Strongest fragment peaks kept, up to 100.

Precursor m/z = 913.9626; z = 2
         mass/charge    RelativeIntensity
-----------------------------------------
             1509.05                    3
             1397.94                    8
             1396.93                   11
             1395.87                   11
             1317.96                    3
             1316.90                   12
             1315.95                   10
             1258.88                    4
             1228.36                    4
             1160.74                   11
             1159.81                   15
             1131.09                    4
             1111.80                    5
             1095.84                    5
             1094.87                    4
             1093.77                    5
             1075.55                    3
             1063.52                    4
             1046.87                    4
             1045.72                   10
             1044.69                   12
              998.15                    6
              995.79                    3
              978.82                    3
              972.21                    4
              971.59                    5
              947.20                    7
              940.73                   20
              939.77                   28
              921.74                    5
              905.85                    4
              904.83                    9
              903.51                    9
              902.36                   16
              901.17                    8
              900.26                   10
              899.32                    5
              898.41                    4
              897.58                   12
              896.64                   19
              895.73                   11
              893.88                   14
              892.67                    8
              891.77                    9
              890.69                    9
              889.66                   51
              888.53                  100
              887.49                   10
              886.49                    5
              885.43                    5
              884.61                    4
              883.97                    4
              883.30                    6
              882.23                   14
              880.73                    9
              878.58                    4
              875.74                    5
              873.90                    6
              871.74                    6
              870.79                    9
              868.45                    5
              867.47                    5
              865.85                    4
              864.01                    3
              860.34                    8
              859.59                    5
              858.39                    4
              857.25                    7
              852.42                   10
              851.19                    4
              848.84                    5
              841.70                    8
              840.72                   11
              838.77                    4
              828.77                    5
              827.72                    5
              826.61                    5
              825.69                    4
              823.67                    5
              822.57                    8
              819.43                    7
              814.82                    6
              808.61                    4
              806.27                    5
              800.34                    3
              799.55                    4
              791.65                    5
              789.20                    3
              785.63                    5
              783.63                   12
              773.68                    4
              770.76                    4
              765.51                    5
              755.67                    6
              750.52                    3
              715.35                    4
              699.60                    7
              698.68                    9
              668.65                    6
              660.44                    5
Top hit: IAVDIGVDGVPSADDVER (prob. 0.90)
PTMs: none | Molecular formula: C77H127N21O30 | Mass error: +2.7 ppm | Bonds covered: 7 of 17 | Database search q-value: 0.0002
Interpreted peaks:
668.65  b7
755.67  a8
783.63  b8
791.65  y7
840.72  b9
888.53  y8
889.66  y8 isotope
921.74  b10-H2O
939.77  b10
940.73  b10 isotope
1044.69  y10
1045.72  y10 isotope
1159.81  y11
1160.74  y11 isotope
1258.88  y12
1315.95  y13

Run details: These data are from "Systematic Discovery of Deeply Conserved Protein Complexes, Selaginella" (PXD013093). Species sampled: Selaginella moellendorffii. Conditions of this sample: run type: fraction series; material: green tissue; extract: native protein extract, size exclusion chromatography; fraction: SEC fraction 04. Protease: trypsin. Run on Orbitrap Fusion Lumos. Fragment masses are of low resolution, good to about 0.5 m/z.